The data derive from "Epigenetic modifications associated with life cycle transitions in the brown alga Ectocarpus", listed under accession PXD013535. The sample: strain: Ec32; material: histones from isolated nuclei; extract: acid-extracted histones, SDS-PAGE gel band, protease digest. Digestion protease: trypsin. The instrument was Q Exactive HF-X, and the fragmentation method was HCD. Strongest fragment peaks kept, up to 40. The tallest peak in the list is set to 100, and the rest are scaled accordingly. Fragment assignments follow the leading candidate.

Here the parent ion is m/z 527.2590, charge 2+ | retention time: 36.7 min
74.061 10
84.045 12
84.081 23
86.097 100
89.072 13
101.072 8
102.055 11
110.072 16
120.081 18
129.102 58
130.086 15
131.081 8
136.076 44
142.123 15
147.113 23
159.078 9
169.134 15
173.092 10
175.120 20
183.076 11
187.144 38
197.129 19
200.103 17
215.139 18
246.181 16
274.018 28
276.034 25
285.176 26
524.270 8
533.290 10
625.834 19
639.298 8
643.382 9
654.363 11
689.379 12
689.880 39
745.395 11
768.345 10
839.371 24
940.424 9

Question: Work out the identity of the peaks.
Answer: 147.113 -> y1; 246.181 -> y2; 524.270 -> y4; 639.298 -> y5; 768.345 -> y6; 839.371 -> y7; 940.424 -> y8; 215.139 -> b2; 129.102 -> y1-H2O; 130.086 -> y1-NH3; 197.129 -> b2-H2O; 187.144 -> a2; 173.092 -> int TA; 74.061 -> imm T; 84.045 -> imm E-H2O; 84.081 -> imm K-NH3; 86.097 -> imm L/I; 102.055 -> imm E; 136.076 -> imm Y

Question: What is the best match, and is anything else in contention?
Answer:
1. LTAEDYDVK: 99%

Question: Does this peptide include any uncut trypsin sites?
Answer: Count: 0.

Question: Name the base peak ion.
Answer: The signal at m/z 86.097 corresponds to imm L/I, namely the immonium ion of leucine or isoleucine.

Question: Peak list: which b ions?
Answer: b2.

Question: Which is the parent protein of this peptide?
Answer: 4-hydroxy-tetrahydrodipicolinate reductase (DHDPR, D8LDG1), residues 238 to 246.